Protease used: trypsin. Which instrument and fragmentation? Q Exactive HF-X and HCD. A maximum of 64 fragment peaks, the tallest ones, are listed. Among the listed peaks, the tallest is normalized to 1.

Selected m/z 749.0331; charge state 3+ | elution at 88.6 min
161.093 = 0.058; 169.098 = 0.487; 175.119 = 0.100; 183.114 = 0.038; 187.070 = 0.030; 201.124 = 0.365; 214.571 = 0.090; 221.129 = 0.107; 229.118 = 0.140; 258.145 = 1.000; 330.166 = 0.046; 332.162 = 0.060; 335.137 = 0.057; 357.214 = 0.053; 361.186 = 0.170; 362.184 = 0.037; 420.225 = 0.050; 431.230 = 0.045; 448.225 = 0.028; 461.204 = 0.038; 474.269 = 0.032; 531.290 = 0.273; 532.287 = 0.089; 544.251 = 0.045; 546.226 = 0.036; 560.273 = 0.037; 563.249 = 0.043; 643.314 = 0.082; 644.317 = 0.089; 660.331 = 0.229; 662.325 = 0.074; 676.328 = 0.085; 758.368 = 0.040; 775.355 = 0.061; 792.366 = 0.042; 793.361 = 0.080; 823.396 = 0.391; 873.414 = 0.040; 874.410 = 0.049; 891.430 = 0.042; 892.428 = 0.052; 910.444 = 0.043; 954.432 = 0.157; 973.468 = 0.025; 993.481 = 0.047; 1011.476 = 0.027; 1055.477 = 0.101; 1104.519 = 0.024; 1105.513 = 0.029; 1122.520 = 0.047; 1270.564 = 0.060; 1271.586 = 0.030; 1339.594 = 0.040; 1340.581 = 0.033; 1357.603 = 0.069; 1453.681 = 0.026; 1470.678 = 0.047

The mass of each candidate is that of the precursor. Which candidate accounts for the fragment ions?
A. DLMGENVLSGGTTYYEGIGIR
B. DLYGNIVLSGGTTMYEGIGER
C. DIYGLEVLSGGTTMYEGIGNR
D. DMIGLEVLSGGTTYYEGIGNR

Select B (DLYGNIVLSGGTTMYEGIGER).

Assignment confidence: 0.99
Peak labels:
m/z 175.119: y_1
m/z 187.070: int(EG)
m/z 201.124: a_2
m/z 229.118: b_2
m/z 258.145: int(LSG)
m/z 335.137: int(YGN)
m/z 357.214: int(VLSG)
m/z 361.186: y_3
m/z 474.269: y_4
m/z 531.290: y_5
m/z 546.226: b_5-NH3
m/z 563.249: b_5
m/z 643.314: y_6-NH3
m/z 660.331: y_6
m/z 676.328: b_6
m/z 758.368: b_7-NH3
m/z 823.396: y_7
m/z 954.432: y_8
m/z 1055.477: y_9
m/z 1270.564: y_12
m/z 1339.594: y_13-H2O
m/z 1340.581: y_13-NH3
m/z 1357.603: y_13
m/z 1453.681: y_14-NH3
m/z 1470.678: y_14